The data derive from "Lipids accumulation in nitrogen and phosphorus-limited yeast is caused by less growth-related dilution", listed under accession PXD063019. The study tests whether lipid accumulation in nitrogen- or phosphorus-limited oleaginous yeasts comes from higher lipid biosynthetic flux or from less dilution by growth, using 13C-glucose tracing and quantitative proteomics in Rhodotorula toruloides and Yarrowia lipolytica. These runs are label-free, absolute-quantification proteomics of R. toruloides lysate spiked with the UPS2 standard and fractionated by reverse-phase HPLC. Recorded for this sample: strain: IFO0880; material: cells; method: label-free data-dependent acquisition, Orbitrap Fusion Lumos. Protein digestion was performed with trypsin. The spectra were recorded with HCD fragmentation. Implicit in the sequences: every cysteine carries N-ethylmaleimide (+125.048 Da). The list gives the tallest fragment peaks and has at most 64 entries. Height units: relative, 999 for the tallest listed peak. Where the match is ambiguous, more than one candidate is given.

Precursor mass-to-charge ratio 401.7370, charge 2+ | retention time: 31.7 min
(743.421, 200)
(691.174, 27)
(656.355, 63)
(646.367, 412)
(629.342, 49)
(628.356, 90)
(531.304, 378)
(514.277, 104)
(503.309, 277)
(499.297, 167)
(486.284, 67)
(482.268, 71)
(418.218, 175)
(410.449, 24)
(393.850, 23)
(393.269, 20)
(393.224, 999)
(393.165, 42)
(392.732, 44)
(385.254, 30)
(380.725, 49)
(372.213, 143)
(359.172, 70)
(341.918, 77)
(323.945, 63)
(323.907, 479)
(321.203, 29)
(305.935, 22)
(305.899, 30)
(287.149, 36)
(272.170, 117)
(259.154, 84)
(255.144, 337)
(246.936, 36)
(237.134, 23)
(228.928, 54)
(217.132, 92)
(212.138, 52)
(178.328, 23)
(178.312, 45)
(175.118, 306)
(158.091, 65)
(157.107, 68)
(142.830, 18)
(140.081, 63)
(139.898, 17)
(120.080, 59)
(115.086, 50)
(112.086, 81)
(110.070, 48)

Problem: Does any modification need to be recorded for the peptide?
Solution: No, nothing to report.

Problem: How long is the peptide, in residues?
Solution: Number of residues: 7.

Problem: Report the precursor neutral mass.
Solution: By the relation M = (m/z − 1.00728) × 2, M is 801.459 Da.

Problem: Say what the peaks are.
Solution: 112.086 (imm R-NH3), 120.080 (imm F), 157.107 (y_1-H2O+), 158.091 (y_1-NH3+), 175.118 (y_1+), 255.144 (y_2-NH3+), 272.170 (y_2+), 287.149 (b_2-NH3+), 392.732 (precursor-H2O++), 393.224 (precursor-NH3++), 482.268 (y_5-NH3+), 499.297 (y_5+), 503.309 (a_5+), 514.277 (b_5-NH3+), 531.304 (b_5+), 628.356 (b_6+), 629.342 (y_6-NH3+), 646.367 (y_6+)

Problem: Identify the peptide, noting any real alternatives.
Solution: RFVGAPR
Probability: 95%

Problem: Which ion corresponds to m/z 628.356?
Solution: That's b_6+ at m/z 628.356, in other words the first 6 residues (RFVGAP), charge 1+.

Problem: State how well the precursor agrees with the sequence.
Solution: The error is -1.9 ppm relative to the theoretical m/z of 401.7378.

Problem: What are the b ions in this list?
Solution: b5 and b6.

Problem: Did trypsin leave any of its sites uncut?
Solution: 1; cleavage was missed after R1.